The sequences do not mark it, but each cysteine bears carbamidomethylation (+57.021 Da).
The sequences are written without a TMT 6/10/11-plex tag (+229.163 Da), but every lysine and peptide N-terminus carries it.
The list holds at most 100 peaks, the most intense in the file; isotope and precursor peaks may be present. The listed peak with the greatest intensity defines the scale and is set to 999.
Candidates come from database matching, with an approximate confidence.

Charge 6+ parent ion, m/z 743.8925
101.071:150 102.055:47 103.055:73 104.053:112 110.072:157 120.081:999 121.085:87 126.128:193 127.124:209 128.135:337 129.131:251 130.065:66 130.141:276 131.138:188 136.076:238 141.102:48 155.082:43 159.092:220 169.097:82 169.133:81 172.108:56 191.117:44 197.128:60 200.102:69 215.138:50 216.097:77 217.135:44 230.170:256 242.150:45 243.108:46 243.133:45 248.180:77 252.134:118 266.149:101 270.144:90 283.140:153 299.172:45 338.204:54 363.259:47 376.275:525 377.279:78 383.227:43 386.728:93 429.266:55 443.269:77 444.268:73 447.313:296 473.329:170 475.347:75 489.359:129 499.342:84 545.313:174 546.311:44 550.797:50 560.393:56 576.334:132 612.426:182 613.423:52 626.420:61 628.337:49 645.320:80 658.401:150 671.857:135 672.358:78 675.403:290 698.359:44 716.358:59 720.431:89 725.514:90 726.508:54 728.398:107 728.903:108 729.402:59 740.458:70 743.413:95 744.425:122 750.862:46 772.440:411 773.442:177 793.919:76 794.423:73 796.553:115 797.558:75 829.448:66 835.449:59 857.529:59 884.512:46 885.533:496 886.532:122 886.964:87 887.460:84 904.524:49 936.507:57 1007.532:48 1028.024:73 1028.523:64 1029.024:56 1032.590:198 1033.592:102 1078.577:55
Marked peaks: 376.275 = y1 +K; 489.359 = y2 +L; 626.420 = y3 +H; 740.458 = y4 +N; 628.337 = y8++; 671.857 = y9++ +S; 728.398 = y10++ +L; 793.919 = y11++ +M; 886.964 = y12++ +W; 1028.024 = y15++ +PGQ; 545.313 = b3 +VDT; 658.401 = b4 +I; 772.440 = b5 +N; 1032.590 = b7 +LF; 141.102 = PA-CO internal; 155.082 = PG internal; 169.097 = PA internal; 172.108 = AQ-CO internal; 197.128 = TI-H2O internal; 200.102 = AQ internal; 215.138 = TI internal; 243.108 = QN internal; 252.134 = PAT-H2O internal; 270.144 = PAT internal; 283.140 = PGQ internal; 299.172 = VAQ internal; 383.227 = PATL internal; 645.320 = PATLFD internal; 101.071 = imm Q; 104.053 = imm M; 110.072 = imm H; 120.081 = imm F; 159.092 = imm W; 230.170 = tag ion; 126.128 = tag reporter; 127.124 = tag reporter; 128.135 = tag reporter; 129.131 = tag reporter; 130.141 = tag reporter; 131.138 = tag reporter; 121.085 = imm F 13C; 377.279 = y1 13C; 672.358 = y9++ 13C; 728.903 = y10++ 13C; 729.402 = y10++ 13C2; 773.442 = b5 13C; 794.423 = y11++ 13C; 887.460 = y12++ 13C; 1028.523 = y15++ 13C; 1029.024 = y15++ 13C2; 1033.592 = b7 13C
Suggested sequence: VDTINLFPATLFDALMVAQNPGQWMLSCQNLNHLK
Confidence: 0.90
Precursor error: +0.2 ppm
Bonds covered: 14 of 34
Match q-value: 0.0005
Protein match: ferroxidase (CP, A0A3Q1NJB1)
Residues: 311-345
Precursor neutral mass: 4457.311 Da

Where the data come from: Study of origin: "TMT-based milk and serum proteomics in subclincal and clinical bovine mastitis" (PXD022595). Taxon: Bos taurus. Sample details: material: serum. The sample was digested using trypsin. What were the spectra measured on? Q Exactive.